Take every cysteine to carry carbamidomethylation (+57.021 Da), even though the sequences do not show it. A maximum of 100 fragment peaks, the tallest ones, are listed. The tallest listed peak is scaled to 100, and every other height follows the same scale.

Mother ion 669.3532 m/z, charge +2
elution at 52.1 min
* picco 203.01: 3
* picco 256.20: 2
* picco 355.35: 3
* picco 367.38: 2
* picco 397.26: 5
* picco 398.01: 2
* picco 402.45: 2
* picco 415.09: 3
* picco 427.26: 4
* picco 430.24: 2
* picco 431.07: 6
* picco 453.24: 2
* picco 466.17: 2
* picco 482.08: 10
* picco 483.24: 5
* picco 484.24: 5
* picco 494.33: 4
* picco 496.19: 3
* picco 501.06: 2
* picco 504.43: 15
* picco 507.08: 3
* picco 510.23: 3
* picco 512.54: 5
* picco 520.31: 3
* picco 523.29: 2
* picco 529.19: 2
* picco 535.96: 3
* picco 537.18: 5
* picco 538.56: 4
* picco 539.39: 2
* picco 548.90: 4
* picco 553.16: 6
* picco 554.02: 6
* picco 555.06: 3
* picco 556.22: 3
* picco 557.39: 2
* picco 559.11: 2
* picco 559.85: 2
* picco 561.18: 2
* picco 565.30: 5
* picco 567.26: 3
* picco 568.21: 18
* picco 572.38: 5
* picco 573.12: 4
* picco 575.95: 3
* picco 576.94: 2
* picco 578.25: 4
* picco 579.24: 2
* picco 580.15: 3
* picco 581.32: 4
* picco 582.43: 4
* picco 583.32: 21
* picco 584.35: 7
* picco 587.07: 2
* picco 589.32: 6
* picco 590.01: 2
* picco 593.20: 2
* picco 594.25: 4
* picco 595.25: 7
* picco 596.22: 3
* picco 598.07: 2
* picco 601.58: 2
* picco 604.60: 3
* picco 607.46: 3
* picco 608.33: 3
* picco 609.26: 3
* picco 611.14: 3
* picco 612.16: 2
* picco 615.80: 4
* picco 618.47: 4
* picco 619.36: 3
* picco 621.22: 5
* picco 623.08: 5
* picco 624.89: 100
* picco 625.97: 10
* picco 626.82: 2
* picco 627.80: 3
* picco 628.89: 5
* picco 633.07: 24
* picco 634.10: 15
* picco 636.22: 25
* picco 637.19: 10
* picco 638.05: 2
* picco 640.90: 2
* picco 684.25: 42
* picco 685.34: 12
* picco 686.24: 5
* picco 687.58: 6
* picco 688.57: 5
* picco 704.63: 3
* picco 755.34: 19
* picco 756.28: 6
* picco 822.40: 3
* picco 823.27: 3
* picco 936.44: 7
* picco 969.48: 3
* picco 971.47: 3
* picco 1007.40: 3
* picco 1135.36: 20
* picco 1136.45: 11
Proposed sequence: SPALDVAPANAQLA (prob. 0.99)
Formula: C58H96N16O20; Precursor error: -5.1 ppm; Intensity explained: 32%; Organism: Pseudomonas putida; Order not fixed by the main ion series: S1-A3, P8-A9, L13-A14
Peaks accounted for: 203.01 y2+; 256.20 b3+; 466.17 b5-H2O+; 484.24 b5+; 565.30 b6-H2O+; 583.32 b6+; 584.35 b6+ isotope; 636.22 b7-H2O+; 637.19 b7-H2O+ isotope; 684.25 y7+; 685.34 y7+ isotope; 755.34 y8+; 756.28 y8+ isotope; 822.40 b9+; 936.44 b10+; 969.48 y10+; 1007.40 b11+; 1135.36 b12+; 1136.45 b12+ isotope

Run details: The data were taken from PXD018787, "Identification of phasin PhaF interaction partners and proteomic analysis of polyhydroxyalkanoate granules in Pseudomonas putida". Source species: Pseudomonas putida KT2440. Protease: trypsin. Run on LTQ Orbitrap Velos, fragmented with CID. The fragment scans are low resolution (about ±0.5 m/z).